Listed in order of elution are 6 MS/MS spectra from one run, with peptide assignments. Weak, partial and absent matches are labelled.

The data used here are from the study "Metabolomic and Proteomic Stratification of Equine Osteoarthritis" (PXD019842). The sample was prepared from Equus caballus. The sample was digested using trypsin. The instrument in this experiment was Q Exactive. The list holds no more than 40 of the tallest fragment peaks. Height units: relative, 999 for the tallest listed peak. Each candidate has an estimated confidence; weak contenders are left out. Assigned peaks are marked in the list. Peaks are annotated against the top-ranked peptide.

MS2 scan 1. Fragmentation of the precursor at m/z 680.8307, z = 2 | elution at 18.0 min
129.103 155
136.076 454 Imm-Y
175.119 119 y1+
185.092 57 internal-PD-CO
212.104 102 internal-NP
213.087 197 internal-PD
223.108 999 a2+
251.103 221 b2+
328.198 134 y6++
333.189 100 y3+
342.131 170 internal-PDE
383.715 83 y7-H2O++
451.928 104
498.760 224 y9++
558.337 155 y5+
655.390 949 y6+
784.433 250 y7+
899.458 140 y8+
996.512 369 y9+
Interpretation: SYNPDEPPKTGR
Certainty: high, 99%
PTMs: none | Mass error: +3.6 ppm

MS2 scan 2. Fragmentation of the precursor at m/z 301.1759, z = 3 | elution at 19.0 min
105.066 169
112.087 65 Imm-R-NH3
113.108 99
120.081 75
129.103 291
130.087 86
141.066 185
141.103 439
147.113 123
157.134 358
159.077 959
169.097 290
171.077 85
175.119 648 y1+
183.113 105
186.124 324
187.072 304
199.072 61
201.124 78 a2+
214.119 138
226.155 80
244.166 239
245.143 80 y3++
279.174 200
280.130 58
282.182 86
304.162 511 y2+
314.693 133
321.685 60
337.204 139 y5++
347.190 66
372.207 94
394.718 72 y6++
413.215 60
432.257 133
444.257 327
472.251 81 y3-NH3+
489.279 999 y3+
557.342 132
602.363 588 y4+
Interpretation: LDALK[Carbamidomethyl]ER
Certainty: medium, 75%

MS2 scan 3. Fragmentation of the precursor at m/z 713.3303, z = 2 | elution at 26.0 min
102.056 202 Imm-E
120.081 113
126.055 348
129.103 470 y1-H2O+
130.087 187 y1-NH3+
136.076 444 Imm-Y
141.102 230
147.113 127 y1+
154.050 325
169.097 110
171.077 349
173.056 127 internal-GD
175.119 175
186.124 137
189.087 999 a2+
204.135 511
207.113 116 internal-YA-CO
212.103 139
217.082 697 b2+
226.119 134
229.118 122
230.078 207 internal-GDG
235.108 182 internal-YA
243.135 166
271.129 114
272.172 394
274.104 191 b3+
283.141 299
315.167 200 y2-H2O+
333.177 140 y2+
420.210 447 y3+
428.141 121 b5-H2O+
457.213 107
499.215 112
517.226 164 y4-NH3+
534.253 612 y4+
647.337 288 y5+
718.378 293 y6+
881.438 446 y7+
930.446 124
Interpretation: SEGDGVYALNSE[Carbamidomethyl]K
Certainty: medium, 75%

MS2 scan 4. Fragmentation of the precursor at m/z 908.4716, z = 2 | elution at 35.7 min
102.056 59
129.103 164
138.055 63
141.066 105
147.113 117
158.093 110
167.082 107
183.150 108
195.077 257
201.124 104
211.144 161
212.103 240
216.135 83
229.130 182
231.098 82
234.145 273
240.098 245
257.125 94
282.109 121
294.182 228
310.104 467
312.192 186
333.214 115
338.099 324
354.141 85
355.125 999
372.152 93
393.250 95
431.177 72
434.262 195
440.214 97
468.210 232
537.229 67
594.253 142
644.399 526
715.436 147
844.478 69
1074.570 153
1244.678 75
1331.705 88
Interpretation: unidentified

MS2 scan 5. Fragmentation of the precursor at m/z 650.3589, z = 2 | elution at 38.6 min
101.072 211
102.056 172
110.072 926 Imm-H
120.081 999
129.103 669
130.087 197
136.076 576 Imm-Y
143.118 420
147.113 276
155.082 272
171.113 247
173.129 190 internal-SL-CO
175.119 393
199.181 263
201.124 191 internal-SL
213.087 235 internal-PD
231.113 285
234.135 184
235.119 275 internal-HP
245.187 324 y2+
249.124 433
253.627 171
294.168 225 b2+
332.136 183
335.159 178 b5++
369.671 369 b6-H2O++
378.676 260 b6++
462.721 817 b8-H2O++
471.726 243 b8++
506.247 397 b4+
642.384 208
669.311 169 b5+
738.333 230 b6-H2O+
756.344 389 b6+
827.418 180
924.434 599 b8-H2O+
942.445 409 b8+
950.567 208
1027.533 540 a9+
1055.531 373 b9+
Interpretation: RHPDYSVSLLL
Certainty: high, 99%
PTMs: none | Mass error: +3.8 ppm

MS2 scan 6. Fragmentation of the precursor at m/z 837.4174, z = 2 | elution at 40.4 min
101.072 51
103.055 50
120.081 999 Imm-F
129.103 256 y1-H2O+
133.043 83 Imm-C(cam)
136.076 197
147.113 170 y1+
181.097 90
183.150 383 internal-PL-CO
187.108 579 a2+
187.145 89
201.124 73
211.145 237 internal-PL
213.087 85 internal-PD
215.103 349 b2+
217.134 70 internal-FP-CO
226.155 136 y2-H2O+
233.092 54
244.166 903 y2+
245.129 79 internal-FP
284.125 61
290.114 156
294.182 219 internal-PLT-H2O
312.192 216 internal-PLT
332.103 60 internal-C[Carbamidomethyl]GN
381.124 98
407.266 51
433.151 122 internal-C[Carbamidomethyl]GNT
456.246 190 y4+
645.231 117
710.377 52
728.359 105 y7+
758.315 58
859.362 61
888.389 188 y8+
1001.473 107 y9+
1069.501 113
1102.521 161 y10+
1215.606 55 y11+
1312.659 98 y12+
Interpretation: DVFPLTIC[Carbamidomethyl]GNTPDPK
Certainty: high, 99%
PTMs: carbamidomethylation on C8 | Mass error: +4.3 ppm